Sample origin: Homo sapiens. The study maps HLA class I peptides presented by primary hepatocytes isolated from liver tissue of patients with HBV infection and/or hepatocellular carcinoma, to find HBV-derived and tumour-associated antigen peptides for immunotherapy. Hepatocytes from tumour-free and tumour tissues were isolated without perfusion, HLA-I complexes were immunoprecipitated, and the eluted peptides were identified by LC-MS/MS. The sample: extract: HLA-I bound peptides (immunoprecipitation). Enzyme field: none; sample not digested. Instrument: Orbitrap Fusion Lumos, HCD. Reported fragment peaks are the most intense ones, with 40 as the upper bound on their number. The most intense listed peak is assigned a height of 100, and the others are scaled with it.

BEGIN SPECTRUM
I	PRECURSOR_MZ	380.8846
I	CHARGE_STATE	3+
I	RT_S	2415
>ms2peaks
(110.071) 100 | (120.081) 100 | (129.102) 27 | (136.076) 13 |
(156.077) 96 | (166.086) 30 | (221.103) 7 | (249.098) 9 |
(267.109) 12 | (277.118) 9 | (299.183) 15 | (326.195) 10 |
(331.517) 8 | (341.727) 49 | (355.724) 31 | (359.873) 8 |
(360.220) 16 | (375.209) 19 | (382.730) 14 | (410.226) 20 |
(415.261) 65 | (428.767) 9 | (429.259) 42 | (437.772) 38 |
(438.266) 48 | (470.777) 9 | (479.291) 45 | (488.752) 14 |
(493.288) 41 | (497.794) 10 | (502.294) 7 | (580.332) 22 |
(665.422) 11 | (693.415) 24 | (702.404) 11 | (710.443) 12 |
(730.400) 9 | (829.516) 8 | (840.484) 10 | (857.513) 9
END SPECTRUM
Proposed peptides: {"RRNLGLFQH": "very high, 99%"}
Formula: C50H81N19O12
Precursor mass error: +0.7 ppm
Share of listed intensity explained: 54%
Bond coverage: 4 of 8
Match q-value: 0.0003
From protein: Alpha-mannosidase 2 (MAN2A1, Q16706)
Taxon: Homo sapiens
Stretches of unproven order: R1-G5
Annotated peaks: 156.08: y1 +H, 299.18: b5^2+, 710.44: b6 +L, 355.72: b6^2+, 857.51: b7 +F, 429.26: b7^2+, 493.29: b8^2+ +Q, 267.11: y2-NH3, 410.23: b3-NH3, 580.33: b5-NH3, 693.42: b6-NH3, 840.48: b7-NH3, 829.52: a7, 375.21: p-NH3^3+, 110.07: immonium H, 120.08: immonium F